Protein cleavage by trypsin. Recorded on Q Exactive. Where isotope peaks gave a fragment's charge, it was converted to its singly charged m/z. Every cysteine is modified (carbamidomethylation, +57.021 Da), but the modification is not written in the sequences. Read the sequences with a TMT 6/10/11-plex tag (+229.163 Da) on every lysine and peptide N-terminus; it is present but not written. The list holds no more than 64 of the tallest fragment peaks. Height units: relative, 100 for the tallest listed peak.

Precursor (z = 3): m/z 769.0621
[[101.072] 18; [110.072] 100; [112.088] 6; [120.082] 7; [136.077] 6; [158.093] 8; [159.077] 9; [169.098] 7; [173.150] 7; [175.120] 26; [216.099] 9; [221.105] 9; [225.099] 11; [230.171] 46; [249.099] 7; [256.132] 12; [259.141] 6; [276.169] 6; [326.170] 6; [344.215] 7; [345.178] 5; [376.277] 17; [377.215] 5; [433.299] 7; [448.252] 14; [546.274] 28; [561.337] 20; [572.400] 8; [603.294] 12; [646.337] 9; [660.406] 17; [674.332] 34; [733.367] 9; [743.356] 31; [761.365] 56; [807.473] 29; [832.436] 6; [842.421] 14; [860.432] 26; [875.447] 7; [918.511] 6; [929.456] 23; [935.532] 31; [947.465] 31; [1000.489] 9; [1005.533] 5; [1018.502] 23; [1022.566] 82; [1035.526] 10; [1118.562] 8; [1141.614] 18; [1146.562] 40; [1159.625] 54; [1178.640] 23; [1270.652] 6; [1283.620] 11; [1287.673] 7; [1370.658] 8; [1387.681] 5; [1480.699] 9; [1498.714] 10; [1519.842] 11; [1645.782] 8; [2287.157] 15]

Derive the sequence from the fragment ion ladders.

Given a precursor m/z of 769.0621 and a charge of 3+, the neutral mass equals 2304.164 Da.

y ladder as read from the C-terminus, with water plus a proton (19.018) as the base:
y1 175.120: +156.102 = R
y2 276.169: +101.049 = T
y3 377.215: +101.046 = T
y4 448.252: +71.037 = A
y5 561.337: +113.085 = L/I
y6 660.406: +99.069 = V
y7 807.473: +147.067 = F
y8 935.532: +128.059 = Q
y9 1022.566: +87.034 = S
y10 1159.625: +137.059 = H
y11 1287.673: +128.048 = Q
Step from the final y ion to the whole peptide (MH+): 1017.50 = an unread stretch

Beginning at a proton (1.007), read the b ions from the N-terminus:
b1 344.215: +343.208 = N with the terminal +229.16
b3 546.274: +202.059 = possibly A + M, or D + S (order not shown)
b4 603.294: +57.020 = G
b5 674.332: +71.038 = A
b6 761.365: +87.033 = S
b7 860.432: +99.067 = V
b8 947.465: +87.033 = S
b9 1018.502: +71.037 = A
b10 1146.562: +128.060 = Q
b11 1283.620: +137.058 = H
b12 1370.658: +87.038 = S
b13 1498.714: +128.056 = Q
b14 1645.782: +147.068 = F

Together the steps give N[202.059]GASVSAQHSQFVLATTR, with each open stretch written as its mass. Read L as L or I.

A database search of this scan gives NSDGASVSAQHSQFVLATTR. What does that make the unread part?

SD accounts for the 202.059 gap (calc. 202.059).
Peptide mass: 2304.166 Da (calculated).

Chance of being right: 0.99
Fragment ions:
* 175.120 = y1
* 276.169 = y2
* 377.215 = y3
* 448.252 = y4
* 561.337 = y5
* 660.406 = y6
* 807.473 = y7
* 935.532 = y8
* 1022.566 = y9
* 1159.625 = y10
* 1287.673 = y11
* 344.215 = b1
* 546.274 = b3
* 603.294 = b4
* 674.332 = b5
* 761.365 = b6
* 860.432 = b7
* 947.465 = b8
* 1018.502 = b9
* 1146.562 = b10
* 1283.620 = b11
* 1370.658 = b12
* 1498.714 = b13
* 1645.782 = b14
* 158.093 = y1-NH3
* 259.141 = y2-NH3
* 918.511 = y8-NH3
* 1005.533 = y9-NH3
* 1141.614 = y10-H2O
* 1270.652 = y11-NH3
* 743.356 = b6-H2O
* 842.421 = b7-H2O
* 1000.489 = b9-H2O
* 1480.699 = b13-H2O
* 646.337 = a5
* 733.367 = a6
* 832.436 = a7
* 1118.562 = a10
* 159.077 = internal AS
* 216.099 = internal SQ
* 225.099 = internal HS
* 345.178 = internal ASVS
* 101.072 = immonium Q
* 110.072 = immonium H
* 112.088 = immonium R-NH3
* 120.082 = immonium F
* 230.171 = intact tag